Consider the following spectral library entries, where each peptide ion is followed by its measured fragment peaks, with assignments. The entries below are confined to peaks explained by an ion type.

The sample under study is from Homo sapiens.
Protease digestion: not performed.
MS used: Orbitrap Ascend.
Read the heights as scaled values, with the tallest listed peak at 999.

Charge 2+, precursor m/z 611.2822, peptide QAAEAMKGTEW
[
159.092 | 146 Imm-W
172.108 | 147 a2
182.092 | 125 b2-H2O
200.103 | 279 b2
205.097 | 336 y1
272.125 | 170 AAE internal
316.131 | 192 y2-H2O
453.210 | 185 b5-H2O
454.194 | 216 b5-NH3
620.305 | 372 y5
751.348 | 435 y6
822.380 | 878 y7
871.406 | 160 b9-NH3
951.428 | 332 y8
1000.443 | 311 b10-NH3
1017.471 | 124 b10
1022.463 | 999 y9
1093.498 | 127 y10
]
Confidence: 99%